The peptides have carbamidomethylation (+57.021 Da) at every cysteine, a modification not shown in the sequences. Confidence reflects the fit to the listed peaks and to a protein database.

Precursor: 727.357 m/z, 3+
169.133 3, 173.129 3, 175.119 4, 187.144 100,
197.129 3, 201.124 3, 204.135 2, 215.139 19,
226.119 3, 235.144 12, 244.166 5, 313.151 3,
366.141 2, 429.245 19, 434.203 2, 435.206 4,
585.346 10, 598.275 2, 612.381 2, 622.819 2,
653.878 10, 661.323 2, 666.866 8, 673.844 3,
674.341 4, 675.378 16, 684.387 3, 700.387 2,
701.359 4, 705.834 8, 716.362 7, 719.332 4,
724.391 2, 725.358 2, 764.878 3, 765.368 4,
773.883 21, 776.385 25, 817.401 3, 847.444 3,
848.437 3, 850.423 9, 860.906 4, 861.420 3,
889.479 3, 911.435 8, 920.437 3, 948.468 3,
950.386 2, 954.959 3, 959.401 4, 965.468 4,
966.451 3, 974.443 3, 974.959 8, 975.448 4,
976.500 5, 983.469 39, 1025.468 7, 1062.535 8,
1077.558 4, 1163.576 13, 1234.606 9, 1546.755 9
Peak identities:
187.144: a2
983.469: y19^2
773.883: y14^2
429.245: y4
215.139: b2
1163.576: y10
585.346: y5
1234.606: y11
1546.755: y14
1062.535: y9
911.435: y17^2
974.959: y19-NH3^2
716.362: y13-H2O^2
244.166: a3
765.368: y14-NH3^2
860.906: y16^2
197.129: b2-H2O
226.119: int PQ
817.401: y15^2
847.444: y7
764.878: y14-H2O^2
954.959: y18^2
313.151: int PSQ
725.358: y13^2
204.135: y2
Proposed peptide: TIGSTSSPSQATNTFDRPQGK, 99%
Modifications: none; Bonds covered: 14 of 20; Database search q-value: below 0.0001; From protein: RNA-polymerase II-associated protein 3-like C-terminal domain-containing protein (NEMVEDRAFT_v1g248100, A7SYL2); Residues: 128-148; Neutral mass: 2179.049 Da; Residues whose order the peaks leave open: T1-I2, S9-Q10, N13-T14, F15-D16, P18-Q19, G20-K21

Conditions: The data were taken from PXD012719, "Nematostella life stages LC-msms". The sample is from Nematostella vectensis. Proteins were proteolysed with trypsin. Acquired on Q Exactive with HCD.